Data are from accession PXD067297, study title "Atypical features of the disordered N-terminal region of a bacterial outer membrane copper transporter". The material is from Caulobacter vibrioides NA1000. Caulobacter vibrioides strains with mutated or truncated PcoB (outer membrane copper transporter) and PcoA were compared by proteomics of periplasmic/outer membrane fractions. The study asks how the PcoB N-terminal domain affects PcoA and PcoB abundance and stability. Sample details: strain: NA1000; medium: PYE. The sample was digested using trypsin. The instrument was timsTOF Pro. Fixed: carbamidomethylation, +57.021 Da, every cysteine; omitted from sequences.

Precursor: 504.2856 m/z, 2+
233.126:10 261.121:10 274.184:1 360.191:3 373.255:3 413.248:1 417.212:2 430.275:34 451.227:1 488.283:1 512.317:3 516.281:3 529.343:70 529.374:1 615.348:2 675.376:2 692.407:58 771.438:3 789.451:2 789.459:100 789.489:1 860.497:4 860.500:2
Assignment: FAPYVGVVR [near certain]
PTMs: none
Elemental formula: C49H74N12O11
Intensity explained: 96%
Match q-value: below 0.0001
Source protein: Copper resistance protein B (CCNA_01016, A0A0H3C699)
Protein positions: 267-275
Protein's organism: Caulobacter vibrioides
Order not shown by the fragments: V8-R9
Labelled peaks: y2 (274.184) | y3 (373.255) | y4 (430.275) | y5 (529.343) | y6 (692.407) | y7 (789.459) | y8 (860.500) | y4-NH3 (413.248) | y5-NH3 (512.317) | y6-NH3 (675.376) | internal PY-CO (233.126) | internal PY (261.121) | internal PYV (360.191) | internal PYVG (417.212) | internal PYVGV (516.281) | internal PYVGVV (615.348)